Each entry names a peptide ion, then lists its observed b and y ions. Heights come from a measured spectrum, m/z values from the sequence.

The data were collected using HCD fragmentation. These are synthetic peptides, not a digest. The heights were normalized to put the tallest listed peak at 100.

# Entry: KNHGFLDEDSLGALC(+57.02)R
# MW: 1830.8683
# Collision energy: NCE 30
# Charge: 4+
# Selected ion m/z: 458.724
│ mass/charge │ I(rel) │ assignment │
│ 175.12 │ 10 │ y1 │
│ 224.62 │ 8 │ y3(2+) │
│ 260.14 │ 2 │ y4(2+) │
│ 288.65 │ 4 │ y5(2+) │
│ 335.15 │ 23 │ y2 │
│ 349.19 │ 1 │ b6(2+) │
│ 380.20 │ 2 │ b3 │
│ 406.71 │ 9 │ b7(2+) │
│ 448.23 │ 40 │ y3 │
│ 462.22 │ 1 │ b13(3+) │
│ 471.23 │ 8 │ b8(2+) │
│ 519.27 │ 21 │ y4 │
│ 528.74 │ 25 │ b9(2+) │
│ 572.26 │ 24 │ b10(2+) │
│ 576.29 │ 100 │ y5 │
│ 584.29 │ 2 │ b5 │
│ 628.80 │ 1 │ b11(2+) │
│ 689.38 │ 4 │ y6 │
│ 697.38 │ 6 │ b6 │
│ 795.37 │ 2 │ y14(2+) │
│ 812.40 │ 6 │ b7 │
│ 941.45 │ 2 │ b8 │
│ 1056.47 │ 4 │ b9 │
//

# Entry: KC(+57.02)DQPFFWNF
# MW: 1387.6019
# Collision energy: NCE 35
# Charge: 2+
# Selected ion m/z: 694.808
│ mass/charge │ I(rel) │ assignment │
│ 166.09 │ 86 │ y1 │
│ 280.13 │ 100 │ y2 │
│ 289.13 │ 13 │ b2 │
│ 315.14 │ 22 │ b5(2+) │
│ 388.67 │ 8 │ b6(2+) │
│ 404.16 │ 13 │ b3 │
│ 462.21 │ 5 │ b7(2+) │
│ 466.21 │ 17 │ y3 │
│ 532.22 │ 71 │ b4 │
│ 555.25 │ 7 │ b8(2+) │
│ 612.27 │ 5 │ b9(2+) │
│ 613.28 │ 3 │ y4 │
│ 629.27 │ 8 │ b5 │
│ 776.34 │ 60 │ b6 │
│ 857.40 │ 7 │ y6 │
│ 923.41 │ 85 │ b7 │
│ 1109.49 │ 18 │ b8 │
│ 1223.53 │ 4 │ b9 │
//

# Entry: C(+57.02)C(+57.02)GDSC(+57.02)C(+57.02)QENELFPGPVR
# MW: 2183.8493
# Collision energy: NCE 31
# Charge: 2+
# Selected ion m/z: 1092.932
│ mass/charge │ I(rel) │ assignment │
│ 175.12 │ 6 │ y1 │
│ 321.07 │ 11 │ b2 │
│ 371.24 │ 5 │ y3 │
│ 378.09 │ 6 │ b3 │
│ 428.26 │ 7 │ y4 │
│ 493.12 │ 9 │ b4 │
│ 525.31 │ 100 │ y5 │
│ 580.15 │ 4 │ b5 │
│ 672.38 │ 30 │ y6 │
│ 740.18 │ 3 │ b6 │
│ 785.47 │ 10 │ y7 │
│ 900.21 │ 1 │ b7 │
│ 914.51 │ 6 │ y8 │
│ 1028.55 │ 11 │ y9 │
│ 1157.31 │ 1 │ b9 │
│ 1157.59 │ 8 │ y10 │
│ 1285.65 │ 5 │ y11 │
│ 1400.40 │ 2 │ b11 │
│ 1445.68 │ 6 │ y12 │
│ 1605.71 │ 3 │ y13 │
│ 1692.75 │ 3 │ y14 │
//

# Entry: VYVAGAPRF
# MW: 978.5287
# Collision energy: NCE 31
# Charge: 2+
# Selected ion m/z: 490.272
│ mass/charge │ I(rel) │ assignment │
│ 166.09 │ 7 │ y1 │
│ 263.14 │ 64 │ b2 │
│ 362.21 │ 7 │ b3 │
│ 419.24 │ 8 │ y3 │
│ 490.27 │ 11 │ b5 │
│ 490.28 │ 11 │ y4 │
│ 547.30 │ 55 │ y5 │
│ 618.34 │ 100 │ y6 │
│ 717.40 │ 100 │ y7 │
│ 880.47 │ 13 │ y8 │
//

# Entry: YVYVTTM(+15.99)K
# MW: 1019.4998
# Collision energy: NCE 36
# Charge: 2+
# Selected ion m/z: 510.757
│ mass/charge │ I(rel) │ assignment │
│ 147.11 │ 29 │ y1 │
│ 263.14 │ 100 │ b2 │
│ 294.15 │ 63 │ y2 │
│ 395.20 │ 48 │ y3 │
│ 426.20 │ 11 │ b3 │
│ 496.24 │ 81 │ y4 │
│ 595.31 │ 29 │ y5 │
│ 758.38 │ 51 │ y6 │
│ 857.44 │ 3 │ y7 │
//

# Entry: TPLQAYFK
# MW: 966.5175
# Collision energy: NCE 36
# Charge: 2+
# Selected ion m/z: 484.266
│ mass/charge │ I(rel) │ assignment │
│ 147.11 │ 57 │ y1 │
│ 199.11 │ 33 │ b2 │
│ 294.18 │ 88 │ y2 │
│ 312.19 │ 11 │ b3 │
│ 433.74 │ 47 │ y7(2+) │
│ 440.25 │ 8 │ b4 │
│ 457.24 │ 45 │ y3 │
│ 511.29 │ 10 │ b5 │
│ 528.28 │ 66 │ y4 │
│ 656.34 │ 79 │ y5 │
│ 769.42 │ 100 │ y6 │
│ 866.48 │ 19 │ y7 │
//

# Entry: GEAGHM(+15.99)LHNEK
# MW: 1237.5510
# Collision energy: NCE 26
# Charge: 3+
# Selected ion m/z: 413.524
│ mass/charge │ I(rel) │ assignment │
│ 147.11 │ 9 │ y1 │
│ 187.07 │ 62 │ b2 │
│ 276.16 │ 6 │ y2 │
│ 390.20 │ 20 │ y3 │
│ 462.72 │ 31 │ y7(2+) │
│ 491.23 │ 35 │ y8(2+) │
│ 526.75 │ 100 │ y9(2+) │
│ 527.26 │ 99 │ y4 │
│ 640.34 │ 10 │ y5 │
│ 787.38 │ 17 │ y6 │
//

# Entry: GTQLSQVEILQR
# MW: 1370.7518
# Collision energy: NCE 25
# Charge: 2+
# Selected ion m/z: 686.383
│ mass/charge │ I(rel) │ assignment │
│ 159.08 │ 4 │ b2 │
│ 175.12 │ 17 │ y1 │
│ 287.14 │ 59 │ b3 │
│ 303.18 │ 21 │ y2 │
│ 400.22 │ 26 │ b4 │
│ 416.26 │ 40 │ y3 │
│ 486.78 │ 1 │ y8(2+) │
│ 487.25 │ 14 │ b5 │
│ 529.35 │ 24 │ y4 │
│ 543.32 │ 1 │ y9(2+) │
│ 607.35 │ 14 │ y10(2+) │
│ 615.31 │ 7 │ b6 │
│ 657.87 │ 1 │ y11(2+) │
│ 658.39 │ 53 │ y5 │
│ 714.38 │ 11 │ b7 │
│ 757.46 │ 43 │ y6 │
│ 843.42 │ 6 │ b8 │
│ 885.52 │ 35 │ y7 │
│ 956.50 │ 9 │ b9 │
│ 972.55 │ 100 │ y8 │
│ 1069.59 │ 4 │ b10 │
│ 1085.63 │ 34 │ y9 │
│ 1197.65 │ 2 │ b11 │
│ 1213.69 │ 2 │ y10 │
//